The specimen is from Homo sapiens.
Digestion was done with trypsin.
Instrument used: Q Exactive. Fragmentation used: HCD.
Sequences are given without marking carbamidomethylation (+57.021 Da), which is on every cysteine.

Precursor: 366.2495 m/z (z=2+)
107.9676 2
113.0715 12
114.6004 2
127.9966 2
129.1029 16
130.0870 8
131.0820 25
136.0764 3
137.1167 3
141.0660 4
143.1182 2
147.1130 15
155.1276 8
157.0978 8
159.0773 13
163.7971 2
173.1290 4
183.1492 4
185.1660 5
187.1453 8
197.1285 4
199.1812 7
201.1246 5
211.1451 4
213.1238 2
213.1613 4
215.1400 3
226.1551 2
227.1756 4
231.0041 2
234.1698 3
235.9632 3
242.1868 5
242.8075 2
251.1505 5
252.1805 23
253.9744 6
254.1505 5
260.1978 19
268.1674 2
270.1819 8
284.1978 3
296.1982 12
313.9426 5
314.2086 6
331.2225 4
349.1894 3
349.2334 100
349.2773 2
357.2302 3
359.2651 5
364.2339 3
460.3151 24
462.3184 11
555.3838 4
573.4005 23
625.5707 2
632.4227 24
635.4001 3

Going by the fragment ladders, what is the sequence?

The precursor has m/z 366.2495 and charge 2+, which gives a neutral mass of 730.484 Da.

The y ions, taken from the C-terminus, build up from water plus a proton (19.018):
y1 155.1276: +136.1098 = K(+8.01)
y2 252.1805: +97.0529 = P
y3 349.2334: +97.0529 = P
y4 462.3184: +113.0850 = L/I
y6 632.4227: +170.1043 = possibly A + V, or G + L/I (order not shown)
Between the last y ion and the whole peptide (MH+): 99.07 = V

b ions, from the N-terminus, starting at a proton (1.007):
b? 157.0978: +156.0905 = possibly R, or G + V (order not shown)
b? 270.1819: +113.0841 = L/I

The complement of y 632.4227 lies 57.02 from b 157.0978: G

The matching sequence is VGIIPPK[Label:13C(6)15N(2)], which has a calculated mass of 730.483 Da. Telling L from I takes more than these masses.

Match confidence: 0.99
Fragment assignments:
  129.10 a2
  137.12 y1-H2O
  155.13 y1
  157.10 b2
  183.15 internal IP-CO
  199.18 internal II-CO
  211.15 internal IP
  227.18 internal II
  234.17 y2-H2O
  242.19 a3
  252.18 y2
  270.18 b3
  284.20 internal GII
  331.22 y3-H2O
  349.23 y3
  462.32 y4
  632.42 y6